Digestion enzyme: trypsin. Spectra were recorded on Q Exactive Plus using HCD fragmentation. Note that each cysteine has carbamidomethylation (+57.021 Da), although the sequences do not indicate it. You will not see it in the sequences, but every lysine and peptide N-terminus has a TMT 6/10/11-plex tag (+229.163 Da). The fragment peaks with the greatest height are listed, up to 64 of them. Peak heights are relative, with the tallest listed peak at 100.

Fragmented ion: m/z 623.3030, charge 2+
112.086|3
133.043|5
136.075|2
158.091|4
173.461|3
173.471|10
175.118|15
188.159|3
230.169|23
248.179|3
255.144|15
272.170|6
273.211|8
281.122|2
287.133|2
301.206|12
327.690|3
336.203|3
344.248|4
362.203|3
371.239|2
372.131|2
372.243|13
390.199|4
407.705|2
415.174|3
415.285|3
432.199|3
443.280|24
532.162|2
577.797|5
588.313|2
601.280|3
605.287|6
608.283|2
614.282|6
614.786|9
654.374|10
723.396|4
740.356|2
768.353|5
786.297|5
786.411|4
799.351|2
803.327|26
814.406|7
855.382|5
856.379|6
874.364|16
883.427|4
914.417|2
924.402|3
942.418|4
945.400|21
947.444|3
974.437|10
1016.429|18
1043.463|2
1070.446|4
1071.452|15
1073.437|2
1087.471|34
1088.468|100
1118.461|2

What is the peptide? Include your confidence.
AAAPNCCPR
Match confidence: confident, 99%
Other candidates: nothing close

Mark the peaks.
{"112.086": "R-NH3 immonium", "133.043": "C(cam) immonium", "158.091": "y1-NH3", "175.118": "y1", "230.169": "whole tag", "255.144": "y2-NH3", "272.170": "y2", "273.211": "a1", "301.206": "b1", "344.248": "a2", "372.131": "PNC internal", "372.243": "b2", "415.174": "y3-NH3", "415.285": "a3", "432.199": "y3", "443.280": "b3", "532.162": "PNCC internal", "614.786": "parent-NH3(2+)", "654.374": "b5", "786.297": "y6-NH3", "786.411": "a6", "803.327": "y6", "814.406": "b6", "874.364": "y7", "945.400": "y8", "974.437": "b7"}

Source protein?
Putative heat shock protein (CTHT_0021290, G0S8C8, Chaetomium thermophilum), residues 40 to 48.

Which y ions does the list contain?
y1, y2, y3, y6, y7 and y8.

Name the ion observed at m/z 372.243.
m/z 372.243 is assigned as b2, that is, the first 2 residues (AA), charge 1+.

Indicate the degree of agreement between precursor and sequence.
m/z (calc) = 623.3051; error = -3.4 ppm.